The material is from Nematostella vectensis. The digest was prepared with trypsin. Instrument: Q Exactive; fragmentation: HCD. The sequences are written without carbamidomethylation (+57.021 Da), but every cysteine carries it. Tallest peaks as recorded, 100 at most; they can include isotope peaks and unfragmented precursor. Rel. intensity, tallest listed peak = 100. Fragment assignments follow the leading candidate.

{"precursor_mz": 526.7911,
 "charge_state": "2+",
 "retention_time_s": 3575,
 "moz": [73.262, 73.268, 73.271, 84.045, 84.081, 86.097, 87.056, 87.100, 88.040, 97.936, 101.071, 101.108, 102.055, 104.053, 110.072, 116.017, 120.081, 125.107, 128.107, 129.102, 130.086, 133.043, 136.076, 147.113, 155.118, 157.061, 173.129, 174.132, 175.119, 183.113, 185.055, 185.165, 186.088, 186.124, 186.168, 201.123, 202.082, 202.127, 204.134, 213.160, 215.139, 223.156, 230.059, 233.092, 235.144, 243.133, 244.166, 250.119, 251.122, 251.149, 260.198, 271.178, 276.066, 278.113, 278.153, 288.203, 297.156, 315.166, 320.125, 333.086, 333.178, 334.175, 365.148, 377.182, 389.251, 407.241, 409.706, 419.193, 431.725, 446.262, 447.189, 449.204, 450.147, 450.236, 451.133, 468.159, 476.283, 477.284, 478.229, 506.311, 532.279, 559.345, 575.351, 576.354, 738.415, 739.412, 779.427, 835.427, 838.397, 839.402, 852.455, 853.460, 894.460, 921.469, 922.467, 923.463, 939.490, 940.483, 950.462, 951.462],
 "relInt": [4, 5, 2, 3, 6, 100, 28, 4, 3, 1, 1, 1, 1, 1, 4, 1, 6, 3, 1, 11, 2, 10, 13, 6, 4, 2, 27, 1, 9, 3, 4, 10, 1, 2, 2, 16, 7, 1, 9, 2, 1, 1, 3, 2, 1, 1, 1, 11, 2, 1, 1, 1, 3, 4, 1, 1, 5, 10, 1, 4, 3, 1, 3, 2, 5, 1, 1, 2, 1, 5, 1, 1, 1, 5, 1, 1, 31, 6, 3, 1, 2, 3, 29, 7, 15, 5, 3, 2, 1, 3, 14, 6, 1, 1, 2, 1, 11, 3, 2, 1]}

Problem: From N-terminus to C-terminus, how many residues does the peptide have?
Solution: 9 residues.

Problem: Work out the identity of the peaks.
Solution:
m/z 86.097: imm L/I
m/z 87.056: imm N
m/z 87.100: imm L/I 13C
m/z 136.076: imm Y
m/z 173.129: a2
m/z 174.132: a2 13C
m/z 175.119: y1
m/z 183.113: b2-H2O
m/z 201.123: b2
m/z 202.082: internal SN
m/z 202.127: b2 13C
m/z 215.139: internal TL
m/z 250.119: internal NY-CO
m/z 251.122: internal NY-CO 13C
m/z 271.178: y2-NH3
m/z 278.113: internal NY
m/z 288.203: y2
m/z 297.156: b3-H2O
m/z 315.166: b3
m/z 365.148: internal SNY
m/z 377.182: internal NYV
m/z 389.251: y3
m/z 450.236: a4
m/z 476.283: y4
m/z 477.284: y4 13C
m/z 478.229: b4
m/z 575.351: y5
m/z 576.354: y5 13C
m/z 738.415: y6
m/z 739.412: y6 13C
m/z 835.427: y7-NH3
m/z 852.455: y7
m/z 853.460: y7 13C
m/z 922.467: y8-NH3
m/z 923.463: y8-NH3 13C
m/z 939.490: y8

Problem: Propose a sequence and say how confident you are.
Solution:
  LSNYVSTLR (secure)

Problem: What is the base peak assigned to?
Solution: Ion imm L/I is the peak at m/z 86.097: the immonium ion of leucine or isoleucine.

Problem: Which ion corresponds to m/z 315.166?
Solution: m/z 315.166 = b3; the first 3 residues (LSN), charge 1+.

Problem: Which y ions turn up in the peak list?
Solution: y1, y2, y3, y4, y5, y6, y7 and y8.